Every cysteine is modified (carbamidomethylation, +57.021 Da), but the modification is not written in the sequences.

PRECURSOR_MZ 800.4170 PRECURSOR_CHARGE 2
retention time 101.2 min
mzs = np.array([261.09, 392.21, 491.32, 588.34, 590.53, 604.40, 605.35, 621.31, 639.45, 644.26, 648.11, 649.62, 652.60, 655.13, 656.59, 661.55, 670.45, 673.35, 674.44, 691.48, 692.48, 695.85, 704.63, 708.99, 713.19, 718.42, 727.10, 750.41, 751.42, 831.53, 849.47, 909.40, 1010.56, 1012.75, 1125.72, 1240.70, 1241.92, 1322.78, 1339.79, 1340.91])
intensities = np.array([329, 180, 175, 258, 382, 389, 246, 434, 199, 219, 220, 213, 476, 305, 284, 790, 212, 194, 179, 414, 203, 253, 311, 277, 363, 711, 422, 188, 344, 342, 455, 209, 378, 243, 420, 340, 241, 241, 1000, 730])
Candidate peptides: {"FNKSLTGTYLDVLE": "confident, 99%"}
Modified residues: none
Elemental formula: C73H114N16O24
Matched intensity: 50%
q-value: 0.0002
Protein match: Fatty acid synthase subunit alpha (fas2, Q10289)
Residues: 611-624
Organism: Schizosaccharomyces pombe
Observed mass: 1598.819 Da
Matched peaks: 261.09 y2 | 588.34 y5 | 751.42 y6 | 909.40 y8 | 1010.56 y9 | 590.53 b5 | 691.48 b6 | 849.47 b8 | 1012.75 b9 | 1125.72 b10 | 1240.70 b11 | 1339.79 b12 | 673.35 b6-H2O | 831.53 b8-H2O | 1322.78 b12-NH3 | 727.10 y13^2 or b13^2 | 692.48 b6+i | 1340.91 b12+i

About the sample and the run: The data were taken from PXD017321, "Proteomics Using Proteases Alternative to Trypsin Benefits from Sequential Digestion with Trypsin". Taxon: Schizosaccharomyces pombe OY26. Sample details: strain: oy26; material: whole cell lysate; extract: in-gel digest with GluC. Digestion enzyme: Glu-C. Fragmentation was carried out by CID, with LTQ Orbitrap Elite as the instrument. Expect fragment mass errors of up to 0.5 m/z.